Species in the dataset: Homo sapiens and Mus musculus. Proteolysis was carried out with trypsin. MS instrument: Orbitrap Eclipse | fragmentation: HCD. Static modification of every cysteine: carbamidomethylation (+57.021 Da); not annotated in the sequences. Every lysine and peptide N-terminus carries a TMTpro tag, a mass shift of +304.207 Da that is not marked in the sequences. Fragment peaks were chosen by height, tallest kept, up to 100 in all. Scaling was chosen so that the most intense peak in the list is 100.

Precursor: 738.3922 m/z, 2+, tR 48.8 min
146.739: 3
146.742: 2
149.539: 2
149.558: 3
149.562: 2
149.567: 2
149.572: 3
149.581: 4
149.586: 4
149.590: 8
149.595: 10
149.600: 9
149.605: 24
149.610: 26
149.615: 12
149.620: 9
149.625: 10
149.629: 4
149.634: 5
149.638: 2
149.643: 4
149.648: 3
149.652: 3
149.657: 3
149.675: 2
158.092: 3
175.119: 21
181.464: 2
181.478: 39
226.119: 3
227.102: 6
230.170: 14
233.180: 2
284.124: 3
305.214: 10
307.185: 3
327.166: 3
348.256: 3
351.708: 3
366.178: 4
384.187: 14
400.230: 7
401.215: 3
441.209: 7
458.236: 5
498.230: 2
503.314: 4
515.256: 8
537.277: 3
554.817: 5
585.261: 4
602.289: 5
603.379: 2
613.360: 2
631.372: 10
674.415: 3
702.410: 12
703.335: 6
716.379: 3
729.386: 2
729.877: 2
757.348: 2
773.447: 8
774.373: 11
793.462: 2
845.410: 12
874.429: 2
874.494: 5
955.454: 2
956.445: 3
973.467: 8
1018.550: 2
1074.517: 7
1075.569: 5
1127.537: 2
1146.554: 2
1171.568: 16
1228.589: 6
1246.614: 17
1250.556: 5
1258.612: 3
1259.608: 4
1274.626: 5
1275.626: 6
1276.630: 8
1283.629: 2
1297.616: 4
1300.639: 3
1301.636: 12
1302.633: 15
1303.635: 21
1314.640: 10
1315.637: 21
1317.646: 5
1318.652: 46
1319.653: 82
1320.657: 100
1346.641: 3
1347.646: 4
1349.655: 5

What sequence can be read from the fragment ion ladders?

From precursor m/z 738.3922 and charge 2+, the neutral mass comes to 1474.770 Da.

y series, read from the C-terminus, starting from water plus a proton (19.018):
y1 175.119: +156.101 = R
y3 401.215: +226.096 = tentatively E + P, order unknown
y4 458.236: +57.021 = G
y5 515.256: +57.020 = G
y6 602.289: +87.033 = S
y7 703.335: +101.046 = T
y8 774.373: +71.038 = A
y9 845.410: +71.037 = A
y10 973.467: +128.057 = Q
y11 1074.517: +101.050 = T
End of the y ladder to MH+: 401.26 = P with the terminal +304.21

Reading from the N-terminal end, the b series starts at a proton (1.007):
b2 503.314: +502.307 = tentatively P + T, after taking off the terminal +304.21, order unknown
b3 631.372: +128.058 = Q
b4 702.410: +71.038 = A
b5 773.447: +71.037 = A
b6 874.494: +101.047 = T
b8 1018.550: +144.056 = tentatively G + S, order unknown
b9 1075.569: +57.019 = G
The whole peptide (MH+ - H2O) lies 382.20 above the last b ion, matching an unresolved gap

What the steps support is PTQAATSGG[gap 226.096]R; they leave the rest open.

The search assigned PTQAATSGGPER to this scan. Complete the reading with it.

Gap 226.096 -> PE (226.095)
The whole peptide comes to 1474.770 Da, against 1474.770 measured.

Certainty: very strong
Ions assigned:
158.092: y(1)-NH3
175.119: y(1)
284.124: internal GPE
305.214: cleaved tag
384.187: y(3)-NH3
401.215: y(3)
441.209: y(4)-NH3
458.236: y(4)
498.230: y(5)-NH3
503.314: b(2)
515.256: y(5)
585.261: y(6)-NH3
602.289: y(6)
603.379: a(3)
613.360: b(3)-H2O
631.372: b(3)
674.415: a(4)
702.410: b(4)
703.335: y(7)
729.386: precursor-H2O²⁺
729.877: precursor-NH3²⁺
757.348: y(8)-NH3
773.447: b(5)
774.373: y(8)
845.410: y(9)
874.494: b(6)
955.454: y(10)-H2O
956.445: y(10)-NH3
973.467: y(10)
1018.550: b(8)
1074.517: y(11)
1075.569: b(9)